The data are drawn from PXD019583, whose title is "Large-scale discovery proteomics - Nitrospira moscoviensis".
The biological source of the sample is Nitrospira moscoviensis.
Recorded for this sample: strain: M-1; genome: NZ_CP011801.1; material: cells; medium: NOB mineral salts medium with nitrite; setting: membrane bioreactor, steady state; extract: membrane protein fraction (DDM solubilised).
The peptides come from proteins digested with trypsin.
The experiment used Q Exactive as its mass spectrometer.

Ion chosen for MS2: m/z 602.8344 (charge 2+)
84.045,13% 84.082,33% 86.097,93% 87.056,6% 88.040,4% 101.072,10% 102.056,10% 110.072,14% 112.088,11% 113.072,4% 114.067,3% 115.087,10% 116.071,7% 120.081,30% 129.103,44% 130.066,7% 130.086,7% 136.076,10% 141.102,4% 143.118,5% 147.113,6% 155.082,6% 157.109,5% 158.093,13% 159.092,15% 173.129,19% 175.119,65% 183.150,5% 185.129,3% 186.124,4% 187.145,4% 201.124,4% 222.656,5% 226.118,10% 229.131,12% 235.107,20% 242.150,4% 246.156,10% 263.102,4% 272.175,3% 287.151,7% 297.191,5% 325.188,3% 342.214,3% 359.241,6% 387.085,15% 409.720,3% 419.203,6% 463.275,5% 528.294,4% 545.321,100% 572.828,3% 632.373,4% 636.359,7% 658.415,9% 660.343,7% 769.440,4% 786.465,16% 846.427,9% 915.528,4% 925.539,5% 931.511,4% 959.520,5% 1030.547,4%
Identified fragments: y1 at 175.12, y2 at 246.16, y3 at 359.24, y4 at 545.32, y6 at 786.47, b2 at 263.10, b3 at 419.20, b5 at 660.34, b6 at 846.43, b7 at 959.52, b8 at 1030.55, y1-H2O at 157.11, y1-NH3 at 158.09, y2-NH3 at 229.13, y3-NH3 at 342.21, y4-NH3 at 528.29, y6-NH3 at 769.44, y7-NH3 at 925.54, y7-NH3++ at 463.28, a1 at 88.04, a2 at 235.11, a7 at 931.51, internal-IA at 185.13, internal-QL at 242.15, imm Q-NH3 at 84.05, imm L/I at 86.10, imm Q at 101.07, imm R-NH3 at 112.09, imm F at 120.08, imm W at 159.09
Ranked matches: {"DFRQLWIAR": 0.99}
Elemental formula: C56H85N17O13; Mass error: +2.5 ppm; Cleavages seen: 6 of 8; Species: Nitrospira moscoviensis; Precursor neutral mass: 1203.654 Da; Order not shown by the fragments: D1-F2, Q4-L5